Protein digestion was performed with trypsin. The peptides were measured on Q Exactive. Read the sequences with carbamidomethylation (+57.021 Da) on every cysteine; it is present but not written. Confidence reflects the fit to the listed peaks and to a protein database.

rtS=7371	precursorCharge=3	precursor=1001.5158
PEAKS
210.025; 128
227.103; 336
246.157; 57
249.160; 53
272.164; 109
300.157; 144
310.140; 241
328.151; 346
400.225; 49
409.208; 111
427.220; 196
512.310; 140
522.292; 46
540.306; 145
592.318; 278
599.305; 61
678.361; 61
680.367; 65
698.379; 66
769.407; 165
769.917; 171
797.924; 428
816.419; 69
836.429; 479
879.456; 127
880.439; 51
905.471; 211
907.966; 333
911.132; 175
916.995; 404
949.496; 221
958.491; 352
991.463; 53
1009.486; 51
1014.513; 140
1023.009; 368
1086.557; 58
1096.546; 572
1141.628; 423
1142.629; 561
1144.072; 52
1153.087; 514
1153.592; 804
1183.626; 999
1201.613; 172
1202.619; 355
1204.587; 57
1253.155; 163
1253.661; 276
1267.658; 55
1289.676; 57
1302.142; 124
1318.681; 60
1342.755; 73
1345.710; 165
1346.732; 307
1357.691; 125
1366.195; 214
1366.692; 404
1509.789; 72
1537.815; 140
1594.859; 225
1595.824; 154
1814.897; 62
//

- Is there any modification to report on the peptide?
  Nope.

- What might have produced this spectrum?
  TGLPETVLFETGYGPSGLPHIGTFGEVAR [90%]; alternatively TGLPETVIFETGYGPSGLPHIGTFGEVAR [10%]
These differ only by I and L, which have the same mass.

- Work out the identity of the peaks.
  227.103 PE internal | 246.157 y2 | 272.164 b3 | 300.157 EVA internal | 310.140 PET-H2O internal | 328.151 PET internal | 427.220 PETV internal | 540.306 PETVL internal | 592.318 y11(2+) | 599.305 b6 | 678.361 y6 | 680.367 b7-H2O | 698.379 b7 | 769.407 y15(2+) | 797.924 y16(2+) | 836.429 y8 | 879.456 y17(2+) | 907.966 y18(2+) | 911.132 y26(3+) | 958.491 y19(2+) | 1023.009 y20(2+) | 1096.546 y21(2+) | 1144.072 y22-H2O(2+) | 1153.087 y22(2+) | 1153.592 y22(2+) M+1 | 1183.626 y11 | 1202.619 y23(2+) | 1253.155 y24(2+) | 1253.661 y24(2+) M+1 | 1357.691 y26-NH3(2+) | 1366.195 y26(2+) | 1366.692 y26(2+) M+1 | 1537.815 y15